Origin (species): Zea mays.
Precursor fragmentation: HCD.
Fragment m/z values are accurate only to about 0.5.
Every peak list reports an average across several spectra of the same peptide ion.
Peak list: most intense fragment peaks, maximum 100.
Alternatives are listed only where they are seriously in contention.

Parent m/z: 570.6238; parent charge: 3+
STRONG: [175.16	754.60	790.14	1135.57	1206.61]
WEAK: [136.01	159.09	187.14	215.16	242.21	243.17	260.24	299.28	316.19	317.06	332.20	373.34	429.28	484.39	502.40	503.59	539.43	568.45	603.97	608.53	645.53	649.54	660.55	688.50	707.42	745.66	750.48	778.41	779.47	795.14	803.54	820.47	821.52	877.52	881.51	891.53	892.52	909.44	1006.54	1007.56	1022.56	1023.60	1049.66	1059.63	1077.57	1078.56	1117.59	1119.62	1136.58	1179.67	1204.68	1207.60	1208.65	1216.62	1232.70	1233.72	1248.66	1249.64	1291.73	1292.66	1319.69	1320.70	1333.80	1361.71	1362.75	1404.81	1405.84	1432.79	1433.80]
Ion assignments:
136.01	Y immonium
159.09	W immonium
175.16	a2
242.21	y2-H2O
260.24	y2
332.20	b3
373.34	y3
484.39	y4-H2O
502.40	y4
608.53	y9^2+
688.50	y5
745.66	y11-H2O^2+
754.60	y11^2+
790.14	y12^2+
909.44	b7
1022.56	b8
1023.60	b8 13C
1059.63	y8
1319.69	b10-H2O
1320.70	b10-H2O 13C
1432.79	b11-H2O
1433.80	b11-H2O 13C
Possible sequences: {"MAEYREELWELLK": "99%"}
Mods: none
Share of listed intensity explained: 55%